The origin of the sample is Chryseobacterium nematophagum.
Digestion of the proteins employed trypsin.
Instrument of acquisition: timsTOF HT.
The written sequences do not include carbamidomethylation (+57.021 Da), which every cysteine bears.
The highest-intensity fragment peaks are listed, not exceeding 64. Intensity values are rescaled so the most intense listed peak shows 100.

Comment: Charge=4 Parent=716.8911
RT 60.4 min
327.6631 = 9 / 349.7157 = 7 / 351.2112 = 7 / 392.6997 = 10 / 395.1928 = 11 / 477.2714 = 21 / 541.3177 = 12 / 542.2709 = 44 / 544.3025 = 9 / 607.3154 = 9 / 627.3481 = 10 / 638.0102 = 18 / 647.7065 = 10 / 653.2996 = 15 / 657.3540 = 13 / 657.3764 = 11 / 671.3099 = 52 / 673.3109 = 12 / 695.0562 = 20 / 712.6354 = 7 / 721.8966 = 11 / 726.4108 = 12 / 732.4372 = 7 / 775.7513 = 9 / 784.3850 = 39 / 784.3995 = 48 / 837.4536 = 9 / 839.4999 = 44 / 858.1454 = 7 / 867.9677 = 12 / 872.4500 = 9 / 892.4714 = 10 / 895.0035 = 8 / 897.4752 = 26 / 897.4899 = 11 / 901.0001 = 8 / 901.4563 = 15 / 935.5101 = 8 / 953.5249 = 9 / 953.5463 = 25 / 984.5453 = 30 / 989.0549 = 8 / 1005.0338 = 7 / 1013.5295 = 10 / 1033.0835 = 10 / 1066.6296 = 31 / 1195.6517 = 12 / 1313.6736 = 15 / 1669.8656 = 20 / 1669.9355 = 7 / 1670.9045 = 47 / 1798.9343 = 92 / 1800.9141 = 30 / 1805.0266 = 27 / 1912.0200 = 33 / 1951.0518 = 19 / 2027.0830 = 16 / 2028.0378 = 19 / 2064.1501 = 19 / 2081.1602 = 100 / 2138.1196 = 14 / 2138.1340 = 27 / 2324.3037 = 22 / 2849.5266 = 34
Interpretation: IKNPSSVLNLEDLKPGVYLLEFTM[Oxidation]K
P(correct): 0.99
PTMs: oxidation on M24 | Molecular formula: C131H214N30O39S | Theoretical neutral mass: 2863.5405 Da | Precursor mass error: -1.8 ppm | Matched intensity: 60% | Cleavages seen: 14 of 24 | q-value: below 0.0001 | Protein: T9SS C-terminal target domain-containing protein (D1632_04245, A0A3M7LGH3) | Species: Chryseobacterium nematophagum | Observed mass: 2863.535 Da | Order not fixed by the main ion series: I1-S5, D12-K14, P15-V17, T23-K25
Peak assignments: 2081.1602: b_19+ | 1798.9343: y_15+ | 671.3099: y_5+ | 839.4999: b_8+ | 542.2709: y_4+ | 784.3850: y_6+ | 1912.0200: y_16+ | 1066.6296: b_10+ | 984.5453: b_18++ | 1805.0266: b_17+ | 897.4752: y_7+ | 953.5463: b_9+ | 477.2714: b_9++ | 1669.8656: y_14+ | 2064.1501: b_19-NH3+ | 1951.0518: b_18-NH3+ | 638.0102: y_16+++ | 653.2996: y_5-H2O+ | 1313.6736: y_11+ | 657.3540: y_11++ | 726.4108: b_7+ | 1195.6517: b_11+ | 395.1928: y_3+ | 392.6997: y_6++ | 1013.5295: y_17++ | 627.3481: b_6+ | 775.7513: y_20+++ | 712.6354: precursor-NH3++++ | 1005.0338: y_17-NH3++